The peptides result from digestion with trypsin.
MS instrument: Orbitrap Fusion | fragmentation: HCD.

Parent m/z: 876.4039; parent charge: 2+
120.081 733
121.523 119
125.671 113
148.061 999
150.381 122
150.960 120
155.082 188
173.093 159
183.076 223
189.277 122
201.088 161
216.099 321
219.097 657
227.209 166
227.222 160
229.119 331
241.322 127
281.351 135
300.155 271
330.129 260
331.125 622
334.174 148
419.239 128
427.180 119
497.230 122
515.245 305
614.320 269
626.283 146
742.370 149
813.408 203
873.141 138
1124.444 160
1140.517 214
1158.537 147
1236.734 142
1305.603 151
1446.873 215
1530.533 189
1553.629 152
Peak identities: y1 = 148.061, imm. F = 120.081, y2 = 219.097, b3 = 331.125, DL internal = 229.119, b2 = 216.099, b5 = 515.245, DLA internal = 300.155, b6 = 614.320, y3-H2O = 330.129, b11-H2O = 1140.517, b8 = 813.408, y2-H2O = 201.088, b12 = 1305.603, b7 = 742.370, SFV internal = 334.174, b11 = 1158.537, b5-H2O = 497.230, b4-NH3 = 427.180
Hits:
- SQDLAVQAEESFVEAE: 99%
Formula: C74H114N18O31
Error: +2.0 ppm
Intensity explained: 67%
Cleavages seen: 10 of 15